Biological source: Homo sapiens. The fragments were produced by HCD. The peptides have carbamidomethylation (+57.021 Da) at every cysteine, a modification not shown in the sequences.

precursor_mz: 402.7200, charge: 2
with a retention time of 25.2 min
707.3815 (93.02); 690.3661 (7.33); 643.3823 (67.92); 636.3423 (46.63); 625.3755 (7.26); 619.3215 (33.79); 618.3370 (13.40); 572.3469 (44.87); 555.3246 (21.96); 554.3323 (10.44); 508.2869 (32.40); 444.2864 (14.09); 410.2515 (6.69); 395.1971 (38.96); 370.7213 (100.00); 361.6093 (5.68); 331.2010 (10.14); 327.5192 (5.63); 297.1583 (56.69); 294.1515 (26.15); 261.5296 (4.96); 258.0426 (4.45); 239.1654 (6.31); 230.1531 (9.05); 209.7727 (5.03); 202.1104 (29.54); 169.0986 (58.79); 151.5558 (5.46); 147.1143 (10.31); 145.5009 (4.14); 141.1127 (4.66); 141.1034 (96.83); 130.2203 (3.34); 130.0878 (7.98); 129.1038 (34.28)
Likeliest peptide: PAQITM[+15.9949]K
Conf.: 99%
Next best: -
Formula: C34H61N9O11S | Monoisotopic mass: 803.4211 Da | Bonds covered: 6 of 6 | Protein: Ribonucleoside-diphosphate reductase large subunit (RRM1, P23921) | Taxon: Homo sapiens
Annotated peaks: 129.1038 is y1-H2O, 130.0878 is y1-NH3, 141.1034 is a2, 147.1143 is y1, 169.0986 is b2, 230.1531 is y2-CH4SO, 294.1515 is y2, 297.1583 is b3, 331.2010 is y3-CH4SO, 370.7213 is prec-CH4SO 2+, 395.1971 is y3, 444.2864 is y4-CH4SO, 508.2869 is y4, 572.3469 is y5-CH4SO, 618.3370 is y5-H2O, 619.3215 is y5-NH3, 636.3423 is y5, 643.3823 is y6-CH4SO, 707.3815 is y6